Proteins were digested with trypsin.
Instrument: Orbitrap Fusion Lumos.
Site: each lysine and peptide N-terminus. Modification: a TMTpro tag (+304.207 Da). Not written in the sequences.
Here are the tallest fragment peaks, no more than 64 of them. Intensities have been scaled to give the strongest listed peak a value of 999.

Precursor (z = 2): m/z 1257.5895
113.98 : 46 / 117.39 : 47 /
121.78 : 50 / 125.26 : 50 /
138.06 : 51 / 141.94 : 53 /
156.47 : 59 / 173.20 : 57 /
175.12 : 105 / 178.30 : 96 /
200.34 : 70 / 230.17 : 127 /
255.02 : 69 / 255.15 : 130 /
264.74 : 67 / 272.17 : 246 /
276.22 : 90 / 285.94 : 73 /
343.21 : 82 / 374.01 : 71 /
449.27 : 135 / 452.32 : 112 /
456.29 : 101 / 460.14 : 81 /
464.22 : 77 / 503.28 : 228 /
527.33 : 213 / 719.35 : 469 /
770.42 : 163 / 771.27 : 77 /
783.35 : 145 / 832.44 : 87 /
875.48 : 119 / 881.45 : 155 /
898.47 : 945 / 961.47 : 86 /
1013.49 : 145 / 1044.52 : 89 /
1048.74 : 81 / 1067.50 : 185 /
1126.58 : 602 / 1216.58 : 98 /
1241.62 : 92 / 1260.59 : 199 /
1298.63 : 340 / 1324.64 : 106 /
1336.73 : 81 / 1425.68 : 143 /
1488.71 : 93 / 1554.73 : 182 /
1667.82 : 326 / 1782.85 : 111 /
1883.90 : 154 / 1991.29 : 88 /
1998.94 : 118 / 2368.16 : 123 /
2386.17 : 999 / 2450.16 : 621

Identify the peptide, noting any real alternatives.
M(+15.99)DTDLETM(+15.99)DLDQGGEALAPR
Conf.: 99%

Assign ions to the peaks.
175.12  y1+
255.15  y2-NH3+
272.17  y2+
343.21  y3+
456.29  y4+
503.28  b2-CH4SO+
527.33  y5+
719.35  b4-CH4SO+
770.42  y8+
783.35  b4+
832.44  b5-CH4SO+
881.45  y9-NH3+
898.47  y9+
961.47  b6-CH4SO+
1013.49  y10+
1126.58  y11+
1241.62  y12+
1554.73  y15-CH4SO+
1667.82  y16-CH4SO+
1782.85  y17-CH4SO+
1883.90  y18-CH4SO+

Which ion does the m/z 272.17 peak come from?
The annotation at m/z 272.17 is y2+, which stands for the last 2 residues (PR), charge 1+.

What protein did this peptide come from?
U5 small nuclear ribonucleoprotein 200 kDa helicase (Snrnp200, Q6P4T2), residues 387 to 406.

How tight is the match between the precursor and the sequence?
The calculated m/z is 1257.5866, so the error is +2.3 ppm.